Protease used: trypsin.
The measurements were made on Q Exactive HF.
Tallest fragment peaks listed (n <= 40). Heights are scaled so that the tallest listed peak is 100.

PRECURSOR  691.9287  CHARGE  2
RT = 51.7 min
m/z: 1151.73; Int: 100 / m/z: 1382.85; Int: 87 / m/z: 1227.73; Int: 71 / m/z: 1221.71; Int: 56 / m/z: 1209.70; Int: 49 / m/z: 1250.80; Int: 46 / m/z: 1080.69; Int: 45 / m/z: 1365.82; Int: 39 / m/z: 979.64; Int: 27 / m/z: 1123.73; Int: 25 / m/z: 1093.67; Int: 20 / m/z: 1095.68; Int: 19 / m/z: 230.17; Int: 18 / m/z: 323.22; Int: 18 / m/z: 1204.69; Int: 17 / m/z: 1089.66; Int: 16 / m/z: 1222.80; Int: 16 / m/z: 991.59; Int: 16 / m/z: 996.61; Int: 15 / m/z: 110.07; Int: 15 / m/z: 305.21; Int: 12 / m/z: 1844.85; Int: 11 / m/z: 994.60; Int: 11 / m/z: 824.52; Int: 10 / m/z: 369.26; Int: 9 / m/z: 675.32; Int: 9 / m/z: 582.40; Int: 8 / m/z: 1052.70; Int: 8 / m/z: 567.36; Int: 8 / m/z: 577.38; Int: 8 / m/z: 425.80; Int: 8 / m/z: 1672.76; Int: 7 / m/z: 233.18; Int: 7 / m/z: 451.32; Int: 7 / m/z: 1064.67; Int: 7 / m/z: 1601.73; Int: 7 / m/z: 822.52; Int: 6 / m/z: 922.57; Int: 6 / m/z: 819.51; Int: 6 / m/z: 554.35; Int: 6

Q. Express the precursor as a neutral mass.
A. M = (m/z − 1.00728) × 2 = 1381.843 Da.

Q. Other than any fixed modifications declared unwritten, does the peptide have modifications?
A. Yes. To report: a TMTpro tag on the N-terminus and a TMTpro tag on K1.

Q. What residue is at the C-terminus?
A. That is asparagine (N).

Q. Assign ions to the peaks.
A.
979.64  b_3+
1080.69  b_4+
1151.73  b_5+
1250.80  b_6+
567.36  b_5-H2O++
1052.70  a_4+
1123.73  a_5+
1222.80  a_6+
1382.85  prec+
305.21  intact tag

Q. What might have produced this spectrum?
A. [+304.2071]-K[+304.2071]LETAVN
Certainty: 85%

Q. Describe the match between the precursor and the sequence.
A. The theoretical m/z is 691.9286, which gives an error of +0.2 ppm.

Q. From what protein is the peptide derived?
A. Non-selective voltage-gated ion channel VDAC1 (Vdac1, Q9Z2L0), residues 201 to 207.

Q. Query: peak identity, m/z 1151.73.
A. m/z 1151.73, ion b_5+, the first 5 residues (KLETA), charge 1+.